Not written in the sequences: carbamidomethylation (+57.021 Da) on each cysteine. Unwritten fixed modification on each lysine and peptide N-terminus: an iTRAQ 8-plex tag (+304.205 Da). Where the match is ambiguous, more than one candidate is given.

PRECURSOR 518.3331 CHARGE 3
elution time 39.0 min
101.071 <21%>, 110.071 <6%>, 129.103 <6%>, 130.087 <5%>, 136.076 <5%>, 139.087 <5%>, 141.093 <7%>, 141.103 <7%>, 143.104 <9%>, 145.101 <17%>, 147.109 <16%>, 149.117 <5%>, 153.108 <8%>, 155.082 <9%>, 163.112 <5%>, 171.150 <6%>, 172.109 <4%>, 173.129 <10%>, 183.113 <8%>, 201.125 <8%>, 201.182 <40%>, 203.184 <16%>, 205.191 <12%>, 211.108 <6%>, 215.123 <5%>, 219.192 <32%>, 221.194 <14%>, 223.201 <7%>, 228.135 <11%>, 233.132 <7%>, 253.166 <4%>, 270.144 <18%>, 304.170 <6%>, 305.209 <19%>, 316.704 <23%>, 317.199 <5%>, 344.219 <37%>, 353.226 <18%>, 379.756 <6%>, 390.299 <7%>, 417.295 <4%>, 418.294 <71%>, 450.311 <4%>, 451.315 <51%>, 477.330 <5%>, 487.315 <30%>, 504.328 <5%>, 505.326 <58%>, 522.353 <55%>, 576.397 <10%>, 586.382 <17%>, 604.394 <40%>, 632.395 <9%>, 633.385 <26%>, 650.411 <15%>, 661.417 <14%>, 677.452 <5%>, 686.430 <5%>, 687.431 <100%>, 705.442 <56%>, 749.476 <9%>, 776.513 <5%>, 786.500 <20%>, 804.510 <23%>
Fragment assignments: 451.315 -> y1; 522.353 -> y2; 650.411 -> y3; 749.476 -> y4; 418.294 -> b1; 505.326 -> b2; 604.394 -> b3; 705.442 -> b4; 804.510 -> b5; 253.166 -> y2-NH3++; 633.385 -> y3-NH3; 317.199 -> y3-NH3++; 487.315 -> b2-H2O; 586.382 -> b3-H2O; 687.431 -> b4-H2O; 786.500 -> b5-H2O; 390.299 -> a1; 477.330 -> a2; 576.397 -> a3; 776.513 -> a5; 228.135 -> int. VQ; 101.071 -> immonium Q; 305.209 -> tag ion
Best match: LSVTVVQAK
Assignment confidence: 0.99
Mods: only the fixed ones | Elemental formula: C56[13C]14H125N17[15N]2O19 | Calculated mass: 1551.9810 Da | Error: -2.2 ppm | Bond coverage: 8 of 8 | From protein: Toll-interacting protein (TOLLIP, A0A452ECZ8) | Observed mass: 1551.977 Da | Residues the ladder does not order: none

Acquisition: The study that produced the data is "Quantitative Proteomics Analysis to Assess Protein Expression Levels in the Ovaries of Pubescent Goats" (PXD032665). The sample was sourced from Capra hircus. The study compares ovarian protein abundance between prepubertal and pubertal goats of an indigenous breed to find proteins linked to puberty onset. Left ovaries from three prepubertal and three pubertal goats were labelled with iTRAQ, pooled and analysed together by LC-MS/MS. Sample details: strain: Anhui white goat; material: ovary; itraq mix: prepubertal and pubertal ovaries. The protease here was trypsin. Analysis was carried out on Q Exactive HF.